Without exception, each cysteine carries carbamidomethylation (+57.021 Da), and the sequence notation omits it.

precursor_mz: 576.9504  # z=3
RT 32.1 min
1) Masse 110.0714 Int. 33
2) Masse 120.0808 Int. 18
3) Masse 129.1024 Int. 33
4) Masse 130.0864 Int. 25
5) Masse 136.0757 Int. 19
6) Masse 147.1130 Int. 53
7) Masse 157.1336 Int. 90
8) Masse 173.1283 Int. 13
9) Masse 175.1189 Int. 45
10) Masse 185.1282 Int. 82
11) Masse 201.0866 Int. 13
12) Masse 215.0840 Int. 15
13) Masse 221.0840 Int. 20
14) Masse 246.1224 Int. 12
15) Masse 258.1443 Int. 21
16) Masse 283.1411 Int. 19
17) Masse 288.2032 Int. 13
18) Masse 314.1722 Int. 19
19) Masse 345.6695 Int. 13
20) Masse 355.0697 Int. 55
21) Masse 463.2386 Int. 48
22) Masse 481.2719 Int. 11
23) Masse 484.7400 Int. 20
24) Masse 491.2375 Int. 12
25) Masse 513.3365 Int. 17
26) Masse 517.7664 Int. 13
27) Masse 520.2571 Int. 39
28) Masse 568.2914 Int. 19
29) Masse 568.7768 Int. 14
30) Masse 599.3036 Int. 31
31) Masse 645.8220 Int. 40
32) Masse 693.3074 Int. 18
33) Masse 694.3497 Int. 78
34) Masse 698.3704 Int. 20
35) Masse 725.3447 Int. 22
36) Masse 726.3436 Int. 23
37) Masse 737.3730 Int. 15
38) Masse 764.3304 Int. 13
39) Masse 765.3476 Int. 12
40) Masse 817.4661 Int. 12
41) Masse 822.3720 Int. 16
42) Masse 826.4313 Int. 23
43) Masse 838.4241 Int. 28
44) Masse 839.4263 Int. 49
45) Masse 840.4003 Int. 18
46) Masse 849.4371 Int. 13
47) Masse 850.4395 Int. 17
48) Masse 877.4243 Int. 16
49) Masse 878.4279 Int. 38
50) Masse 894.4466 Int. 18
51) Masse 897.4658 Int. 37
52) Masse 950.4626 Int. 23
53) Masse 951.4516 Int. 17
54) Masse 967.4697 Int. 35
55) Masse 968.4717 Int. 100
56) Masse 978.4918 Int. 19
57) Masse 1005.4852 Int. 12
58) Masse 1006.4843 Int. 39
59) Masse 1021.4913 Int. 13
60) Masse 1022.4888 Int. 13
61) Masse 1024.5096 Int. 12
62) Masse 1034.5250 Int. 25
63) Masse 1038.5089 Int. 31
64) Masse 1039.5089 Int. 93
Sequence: unknown

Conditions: Derived from Bos taurus. Experimental condition: strain: Holstein; material: rumen epithelium. Cleaved with trypsin. Measured on Q Exactive HF (HCD).